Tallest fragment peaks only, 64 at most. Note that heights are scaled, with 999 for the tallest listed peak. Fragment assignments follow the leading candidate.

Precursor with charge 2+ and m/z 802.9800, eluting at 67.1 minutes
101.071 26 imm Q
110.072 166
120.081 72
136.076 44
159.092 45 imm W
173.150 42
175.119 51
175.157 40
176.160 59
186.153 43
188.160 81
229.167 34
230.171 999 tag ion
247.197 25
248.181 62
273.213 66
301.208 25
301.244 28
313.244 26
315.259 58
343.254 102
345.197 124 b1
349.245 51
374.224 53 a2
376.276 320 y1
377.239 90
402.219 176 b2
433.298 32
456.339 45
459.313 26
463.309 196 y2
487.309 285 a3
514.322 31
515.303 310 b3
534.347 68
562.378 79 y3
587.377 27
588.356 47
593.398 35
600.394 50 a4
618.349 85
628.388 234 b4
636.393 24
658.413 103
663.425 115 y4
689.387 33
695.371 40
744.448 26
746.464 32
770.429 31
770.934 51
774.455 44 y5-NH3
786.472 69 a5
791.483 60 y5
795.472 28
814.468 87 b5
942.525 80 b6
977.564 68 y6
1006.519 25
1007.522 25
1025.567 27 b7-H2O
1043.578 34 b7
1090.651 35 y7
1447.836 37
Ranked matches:
  (tmt)-N(deam)GILWQTVSK(tmt), 0.99
Formula: C68[13C]8H123N15[15N]2O20 | Calculated mass: 1603.9339 Da | Mass error: +7.2 ppm | Intensity explained: 64% | Bonds covered: 9 of 9 | Organism: Mus musculus

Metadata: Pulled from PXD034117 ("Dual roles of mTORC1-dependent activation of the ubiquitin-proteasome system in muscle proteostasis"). The sample was prepared from Mus musculus. The peptides come from proteins digested with trypsin. The peptides were measured on Q Exactive HF.